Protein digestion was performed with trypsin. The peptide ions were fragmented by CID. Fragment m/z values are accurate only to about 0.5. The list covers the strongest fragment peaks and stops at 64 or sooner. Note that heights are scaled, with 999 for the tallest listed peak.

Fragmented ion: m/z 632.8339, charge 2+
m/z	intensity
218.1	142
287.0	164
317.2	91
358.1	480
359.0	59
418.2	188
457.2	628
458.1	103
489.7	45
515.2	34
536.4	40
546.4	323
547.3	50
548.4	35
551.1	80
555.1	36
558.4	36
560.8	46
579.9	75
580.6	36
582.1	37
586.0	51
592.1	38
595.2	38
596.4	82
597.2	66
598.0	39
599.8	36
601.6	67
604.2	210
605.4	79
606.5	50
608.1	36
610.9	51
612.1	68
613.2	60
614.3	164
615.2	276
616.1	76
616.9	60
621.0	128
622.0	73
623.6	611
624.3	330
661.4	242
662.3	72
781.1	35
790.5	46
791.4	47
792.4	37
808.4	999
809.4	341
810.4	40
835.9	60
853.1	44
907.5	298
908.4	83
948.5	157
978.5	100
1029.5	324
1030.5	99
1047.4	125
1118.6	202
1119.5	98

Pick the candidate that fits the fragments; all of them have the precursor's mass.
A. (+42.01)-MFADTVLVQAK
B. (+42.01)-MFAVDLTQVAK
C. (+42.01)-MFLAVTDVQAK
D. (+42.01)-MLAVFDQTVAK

D ((+42.01)-MLAVFDQTVAK). The b and y ion matches total 6 for A, 7 for B, 6 for C and 16 for D.

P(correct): 0.99
Fragment annotation: 218.1 [y2], 317.2 [y3], 418.2 [y4], 546.4 [y5], 661.4 [y6], 808.4 [y7], 907.5 [y8], 978.5 [y9], 287.0 [b2], 358.1 [b3], 457.2 [b4], 604.2 [b5], 948.5 [b8], 1047.4 [b9], 1118.6 [b10], 791.4 [y7-NH3], 1029.5 [b9-H2O], 623.6 [p-H2O++], 359.0 [b3 isotope], 458.1 [b4 isotope], 547.3 [y5 isotope], 605.4 [b5 isotope], 662.3 [y6 isotope], 809.4 [y7 isotope], 908.4 [y8 isotope], 1119.5 [b10 isotope]